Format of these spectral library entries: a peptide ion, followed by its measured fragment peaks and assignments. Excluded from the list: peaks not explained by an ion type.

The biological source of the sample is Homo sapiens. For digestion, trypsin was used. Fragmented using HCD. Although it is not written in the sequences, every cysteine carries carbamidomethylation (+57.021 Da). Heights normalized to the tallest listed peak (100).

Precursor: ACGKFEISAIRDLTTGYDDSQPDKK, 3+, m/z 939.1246
129.102	73	y1-18
147.112	9	y1
186.123	72	int(GK)
204.080	28	a2
213.087	10	int(PD)
232.075	44	b2
244.128	9	int(DK)
275.207	72	y2
277.117	10	int(FE)
289.096	18	b3
341.181	48	int(PDK)
346.154	19	int(CGK)
390.233	8	y3
417.191	11	b4
469.275	12	y4-18
487.286	100	y4
493.223	9	int(CGKF)
536.262	14	a5
546.245	12	b5-18
564.258	31	b5
693.299	15	b6
702.375	33	y6
806.384	9	b7
817.400	24	y7
843.087	12	y22(3+)
860.942	9	b16(2+)
915.445	19	y24(3+)
915.773	38	y24(3+)+i
932.429	15	y8
933.452	25	precursor-17(3+)
961.972	10	y17(2+)
1005.490	29	y18(2+)
1057.491	11	b19(2+)
1062.030	31	y19(2+)
1101.009	14	b20(2+)
1117.541	12	y20-18(2+)
1126.553	47	y20(2+)
1152.510	10	y10
1165.036	10	b21(2+)
1191.075	12	y21-18(2+)
1200.086	83	y21(2+)
1271.074	12	b23(2+)
1292.646	43	y23(2+)
Posterior probability: 0.99

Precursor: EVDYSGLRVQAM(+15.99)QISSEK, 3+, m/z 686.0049
102.055	18	a1
129.102	11	y1-18
136.076	77	imm(Y)
147.112	26	y1
201.123	96	a2
211.108	17	b2-18
229.119	16	b2
251.102	23	int(YS)
276.156	12	y2
326.134	22	b3-18
344.145	9	b3
363.186	10	y3
450.222	17	y4
646.834	9	y11(2+)
691.361	10	y6
699.891	17	y13-64(2+)
703.383	6	y12(2+)
731.890	44	y13(2+)
743.404	38	y14-64(2+)
775.404	100	y14(2+)
824.942	13	y15-64(2+)
856.932	36	y15(2+)
882.451	36	y16-64(2+)
905.445	9	y16-18(2+)
905.955	11	y16-18(2+)+i
914.448	90	y16(2+)
1001.498	7	b9-18
Posterior probability: 0.99